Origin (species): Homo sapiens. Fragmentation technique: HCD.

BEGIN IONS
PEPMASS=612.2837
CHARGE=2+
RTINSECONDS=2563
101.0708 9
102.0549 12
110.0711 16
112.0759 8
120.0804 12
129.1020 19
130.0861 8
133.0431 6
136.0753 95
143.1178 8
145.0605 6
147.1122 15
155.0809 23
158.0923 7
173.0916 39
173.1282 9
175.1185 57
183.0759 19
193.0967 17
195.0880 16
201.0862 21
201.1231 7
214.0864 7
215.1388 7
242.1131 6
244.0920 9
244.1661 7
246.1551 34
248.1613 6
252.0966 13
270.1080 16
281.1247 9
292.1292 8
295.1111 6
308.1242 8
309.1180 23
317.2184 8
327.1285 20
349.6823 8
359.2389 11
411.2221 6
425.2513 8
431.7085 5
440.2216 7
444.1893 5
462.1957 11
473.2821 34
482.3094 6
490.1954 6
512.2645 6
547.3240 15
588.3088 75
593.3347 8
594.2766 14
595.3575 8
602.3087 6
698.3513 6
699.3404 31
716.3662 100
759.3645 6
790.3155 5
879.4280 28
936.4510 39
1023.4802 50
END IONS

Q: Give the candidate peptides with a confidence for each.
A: EASGYQDNIAR 99%

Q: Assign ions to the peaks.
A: 716.3662 y6 | 136.0753 immonium Y | 588.3088 y5 | 175.1185 y1 | 1023.4802 y9 | 936.4510 y8 | 173.0916 a2 | 246.1551 y2 | 473.2821 y4 | 699.3404 y6-NH3 | 879.4280 y7 | 201.0862 b2 | 327.1285 b4-H2O | 183.0759 b2-H2O | 270.1080 b3-H2O | 102.0549 a1 | 359.2389 y3 | 101.0708 immonium Q | 244.0920 internal QD | 349.6823 y6-H2O++ | 308.1242 internal SGY | 292.1292 internal YQ | 440.2216 y7++ | 158.0923 y1-NH3 | 698.3513 y6-H2O | 490.1954 b5-H2O | 145.0605 internal SG | 431.7085 y7-NH3++

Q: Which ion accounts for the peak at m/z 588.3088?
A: m/z 588.3088: y5, the last 5 residues (DNIAR), charge 1+.

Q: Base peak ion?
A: For m/z 716.3662, the assignment is y6: the last 6 residues (QDNIAR), charge 1+.